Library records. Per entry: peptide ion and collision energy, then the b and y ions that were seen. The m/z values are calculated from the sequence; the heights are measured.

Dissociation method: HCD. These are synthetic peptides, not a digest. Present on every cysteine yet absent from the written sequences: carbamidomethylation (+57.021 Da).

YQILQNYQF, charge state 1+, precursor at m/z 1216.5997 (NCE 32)
- (292.129,100.0) b2
- (294.145,5.0) y2
- (405.213,43.0) b3
- (457.208,5.0) y3
- (518.297,8.0) b4
- (646.356,4.0) b5
- (760.399,3.0) b6
- (923.462,3.0) b7

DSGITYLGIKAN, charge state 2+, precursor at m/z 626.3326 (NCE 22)
- (133.061,15.0) y1
- (203.066,5.0) b2
- (204.098,14.0) y2
- (260.088,17.0) b3
- (332.193,47.0) y3
- (373.172,41.0) b4
- (440.250,4.0) y8²⁺
- (445.277,12.0) y4
- (474.219,23.0) b5
- (496.792,3.0) y9²⁺
- (502.298,79.0) y5
- (524.787,1.0) b10²⁺
- (525.303,6.0) y10²⁺
- (560.306,4.0) b11²⁺
- (568.819,1.0) y11²⁺
- (615.382,48.0) y6
- (637.283,20.0) b6
- (750.367,25.0) b7
- (778.446,40.0) y7
- (807.388,10.0) b8
- (879.493,100.0) y8
- (920.472,18.0) b9
- (992.578,3.0) y9
- (1048.567,3.0) b10
- (1049.599,7.0) y10
- (1119.604,11.0) b11

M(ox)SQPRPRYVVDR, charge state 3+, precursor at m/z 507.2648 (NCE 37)
- (175.119,100.0) y1
- (235.075,3.6) b2
- (290.146,3.6) y2
- (326.177,1.8) y5²⁺
- (363.133,3.6) b3
- (389.214,12.5) y3
- (435.224,5.4) b7²⁺
- (452.754,30.3) y7²⁺
- (488.283,10.7) y4
- (579.331,8.9) y9²⁺
- (643.360,3.6) y10²⁺
- (651.346,23.2) y5
- (673.338,10.7) b11²⁺

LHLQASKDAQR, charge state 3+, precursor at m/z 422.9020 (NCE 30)
- (175.119,44.5) y1
- (251.150,90.1) b2
- (303.178,3.7) y2
- (309.172,3.7) y5²⁺
- (352.688,4.9) y6²⁺
- (364.234,13.6) b3
- (374.215,39.5) y3
- (388.206,12.3) y7²⁺
- (452.236,13.6) y8²⁺
- (489.242,100.0) y4
- (492.293,4.9) b4
- (508.778,58.0) y9²⁺
- (563.330,8.6) b5
- (577.307,34.6) y10²⁺
- (617.337,18.5) y5
- (650.362,3.7) b6
- (704.369,28.4) y6
- (775.406,48.1) y7
- (903.464,11.1) y8

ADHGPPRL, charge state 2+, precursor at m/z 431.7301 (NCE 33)
- (132.102,3.0) y1
- (187.071,2.0) b2
- (288.203,3.0) y2
- (324.130,14.0) b3
- (338.698,47.0) y6²⁺
- (366.183,9.0) b7²⁺
- (381.152,6.0) b4
- (385.256,4.0) y3
- (396.212,8.0) y7²⁺
- (482.309,40.0) y4
- (539.330,100.0) y5
- (676.389,9.0) y6

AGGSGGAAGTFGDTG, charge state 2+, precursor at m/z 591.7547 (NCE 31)
- (129.066,23.0) b2
- (177.087,100.0) y2
- (186.087,17.0) b3
- (273.119,17.0) b4
- (292.114,3.0) y3
- (330.141,11.0) b5
- (349.135,5.0) y4
- (387.162,11.0) b6
- (458.199,24.0) b7
- (496.204,19.0) y5
- (529.237,31.0) b8
- (654.273,9.0) y7
- (687.306,18.0) b10
- (834.374,6.0) b11
- (1006.422,31.0) b13

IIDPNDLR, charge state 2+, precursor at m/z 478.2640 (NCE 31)
- (175.119,5.0) y1
- (227.175,11.0) b2
- (288.203,29.0) y2
- (307.666,9.0) y5²⁺
- (342.202,5.0) b3
- (365.180,1.0) y6²⁺
- (403.230,1.0) y3
- (517.273,3.0) y4
- (614.326,100.0) y5
- (729.353,44.0) y6
- (842.437,12.0) y7

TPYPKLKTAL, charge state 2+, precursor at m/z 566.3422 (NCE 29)
- (132.102,7.0) y1
- (199.108,34.0) b2
- (203.139,15.0) y2
- (304.187,5.0) y3
- (337.234,3.0) y6²⁺
- (362.171,33.0) b3
- (385.760,17.0) y7²⁺
- (414.753,5.0) b7²⁺
- (432.282,7.0) y4
- (459.224,2.0) b4
- (465.276,13.0) b8²⁺
- (467.292,55.0) y8²⁺
- (500.795,35.0) b9²⁺
- (515.818,45.0) y9²⁺
- (545.366,8.0) y5
- (587.319,2.0) b5
- (673.461,11.0) y6
- (700.403,6.0) b6
- (770.513,100.0) y7
- (828.498,16.0) b7
- (929.545,6.0) b8
- (933.577,31.0) y8
- (1000.583,2.0) b9
- (1030.630,3.0) y9

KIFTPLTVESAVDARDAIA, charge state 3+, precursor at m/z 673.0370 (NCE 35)
- (203.139,36.5) y2
- (242.186,15.9) b2
- (294.181,22.2) b5²⁺
- (389.255,17.5) b3
- (401.247,19.1) b7²⁺
- (450.781,4.8) b8²⁺
- (490.302,39.7) b4
- (515.303,7.9) b9²⁺
- (545.304,17.5) y5
- (558.819,6.4) b10²⁺
- (587.355,6.4) b5
- (616.341,85.7) y6
- (700.439,30.2) b6
- (731.368,100.0) y7
- (801.487,50.8) b7
- (814.954,4.8) b15²⁺
- (830.437,73.0) y8
- (872.467,28.6) b16²⁺
- (888.462,11.1) y17²⁺
- (900.555,30.2) b8
- (901.474,23.8) y9
- (907.986,58.8) b17²⁺
- (988.506,41.3) y10
- (1029.598,9.5) b9
- (1117.548,19.1) y11
- (1187.667,6.4) b11
- (1216.617,4.8) y12

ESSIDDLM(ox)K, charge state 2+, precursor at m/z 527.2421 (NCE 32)
- (147.113,10.0) y1
- (217.082,7.0) b2
- (294.148,19.0) y2
- (304.114,2.0) b3
- (375.689,4.0) y6²⁺
- (407.232,14.0) y3
- (419.205,1.0) y7²⁺
- (522.259,22.0) y4
- (637.286,100.0) y5
- (750.370,17.0) y6
- (837.402,21.0) y7
- (924.434,4.0) y8

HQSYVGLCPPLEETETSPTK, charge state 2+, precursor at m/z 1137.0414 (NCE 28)
- (266.125,58.3) b2
- (345.213,16.7) y3
- (353.157,8.3) b3
- (516.220,16.7) b4
- (533.293,8.3) y5
- (615.289,41.7) b5
- (672.310,8.3) b6
- (785.394,33.3) b7
- (945.425,91.7) b8
- (1328.658,100.0) y12
- (1488.689,33.3) y13
- (1658.794,25.0) y15

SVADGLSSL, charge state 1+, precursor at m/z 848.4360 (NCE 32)
- (132.102,7.4) y1
- (187.108,90.7) b2
- (219.134,33.3) y2
- (258.145,96.3) b3
- (306.166,51.9) y3
- (373.172,100.0) b4
- (419.250,9.3) y4
- (430.193,83.3) b5
- (476.271,11.1) y5
- (543.277,44.4) b6
- (591.298,11.1) y6
- (630.309,22.2) b7
- (662.336,20.4) y7
- (717.341,3.7) b8

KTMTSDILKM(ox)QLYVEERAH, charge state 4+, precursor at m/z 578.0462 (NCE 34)
- (156.077,100.0) y1
- (192.111,3.3) y3²⁺
- (227.114,2.2) y2
- (230.150,3.3) b2
- (256.632,6.7) y4²⁺
- (321.154,6.7) y5²⁺
- (332.652,2.2) b6²⁺
- (361.190,2.2) b3
- (370.688,11.1) y6²⁺
- (383.215,10.0) y3
- (389.194,6.7) b7²⁺
- (452.220,10.0) y7²⁺
- (462.238,2.2) b4
- (473.906,2.2) y11³⁺
- (512.258,32.2) y4
- (549.270,2.2) b5
- (583.301,11.1) b10²⁺
- (641.300,82.3) y5
- (646.309,8.9) y10²⁺
- (647.331,25.6) b11²⁺
- (664.297,23.3) b6
- (703.873,8.9) b12²⁺
- (710.356,10.0) y11²⁺
- (740.369,68.9) y6
- (766.898,4.4) y12²⁺
- (777.381,12.2) b7
- (785.404,5.6) b13²⁺
- (890.465,12.2) b8
- (903.432,40.0) y7
- (924.470,5.6) y15²⁺
- (974.993,3.3) y16²⁺
- (1016.516,6.7) y8
- (1018.560,4.4) b9
- (1144.575,4.4) y9